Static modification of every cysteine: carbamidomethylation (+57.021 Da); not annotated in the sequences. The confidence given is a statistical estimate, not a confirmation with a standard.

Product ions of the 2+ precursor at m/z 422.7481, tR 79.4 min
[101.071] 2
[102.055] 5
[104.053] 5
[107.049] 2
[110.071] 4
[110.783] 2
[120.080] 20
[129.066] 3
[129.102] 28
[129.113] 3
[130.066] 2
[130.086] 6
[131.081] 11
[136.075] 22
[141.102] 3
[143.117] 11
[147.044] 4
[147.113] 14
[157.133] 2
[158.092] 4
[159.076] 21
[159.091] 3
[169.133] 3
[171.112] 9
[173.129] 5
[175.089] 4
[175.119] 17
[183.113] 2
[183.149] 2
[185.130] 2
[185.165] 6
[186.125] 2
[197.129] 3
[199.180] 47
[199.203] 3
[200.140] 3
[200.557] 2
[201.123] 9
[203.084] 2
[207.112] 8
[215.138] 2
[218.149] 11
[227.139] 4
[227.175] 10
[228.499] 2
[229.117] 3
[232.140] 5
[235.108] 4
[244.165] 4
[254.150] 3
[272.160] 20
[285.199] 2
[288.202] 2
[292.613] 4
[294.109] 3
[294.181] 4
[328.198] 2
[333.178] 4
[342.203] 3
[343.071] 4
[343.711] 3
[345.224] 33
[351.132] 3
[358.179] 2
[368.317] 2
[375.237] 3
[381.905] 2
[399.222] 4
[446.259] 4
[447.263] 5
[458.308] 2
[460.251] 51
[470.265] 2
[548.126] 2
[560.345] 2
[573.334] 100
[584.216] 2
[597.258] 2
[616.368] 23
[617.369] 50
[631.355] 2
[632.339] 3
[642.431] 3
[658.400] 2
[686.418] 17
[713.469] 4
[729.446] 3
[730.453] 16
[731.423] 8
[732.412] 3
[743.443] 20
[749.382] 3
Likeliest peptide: TGILDLGR 0.70; TGLLDLGR 0.25
Precursor neutral mass: 843.482 Da
Peak annotations, assuming the first: 573.334 [y5], 460.251 [y4], 345.224 [y3], 159.076 [b2], 743.443 [y7], 272.160 [b3], 175.119 [y1], 686.418 [y6], 131.081 [a2], 232.140 [y2], 158.092 [y1-NH3], 399.222 [int GILD], 244.165 [a3], 343.711 [y6++], 254.150 [b3-H2O], 129.113 [Imm-R], 342.203 [int ILD], 328.198 [y3-NH3]

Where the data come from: The proteins underwent trypsin digestion. Fragmentation was carried out by HCD, with Orbitrap Exploris 480 as the instrument.